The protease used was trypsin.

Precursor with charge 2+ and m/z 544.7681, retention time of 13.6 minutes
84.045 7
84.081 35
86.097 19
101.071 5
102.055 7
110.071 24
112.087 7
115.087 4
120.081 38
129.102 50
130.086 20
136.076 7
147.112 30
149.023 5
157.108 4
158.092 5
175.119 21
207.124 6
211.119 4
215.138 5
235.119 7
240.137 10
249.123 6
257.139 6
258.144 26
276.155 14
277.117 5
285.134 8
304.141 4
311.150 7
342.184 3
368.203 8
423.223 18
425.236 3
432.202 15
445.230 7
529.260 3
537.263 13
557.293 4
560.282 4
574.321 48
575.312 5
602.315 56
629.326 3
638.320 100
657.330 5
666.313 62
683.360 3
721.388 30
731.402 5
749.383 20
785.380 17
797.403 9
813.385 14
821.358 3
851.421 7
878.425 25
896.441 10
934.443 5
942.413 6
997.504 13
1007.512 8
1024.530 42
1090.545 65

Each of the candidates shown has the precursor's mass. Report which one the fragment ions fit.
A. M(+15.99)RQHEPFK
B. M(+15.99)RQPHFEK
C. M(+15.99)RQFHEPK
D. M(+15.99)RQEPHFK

Selected: B, M(+15.99)RQPHFEK.

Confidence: high, 99%
Peaks accounted for: y1 at 147.11; y2 at 276.16; y3 at 423.22; y4 at 560.28; y5 at 657.33; y6 at 785.38; b2 at 304.14; b3 at 432.20; b4 at 529.26; b5 at 666.31; b6 at 813.39; b7 at 942.41; y1-H2O at 129.10; y1-NH3 at 130.09; y2-H2O at 258.14; b3-CH4SO at 368.20; b5-CH4SO at 602.32; b6-CH4SO at 749.38; b7-CH4SO at 878.43; a5 at 638.32; immonium E-H2O at 84.05; immonium K-NH3 at 84.08; immonium Q at 101.07; immonium E at 102.06; immonium H at 110.07; immonium R-NH3 at 112.09; immonium F at 120.08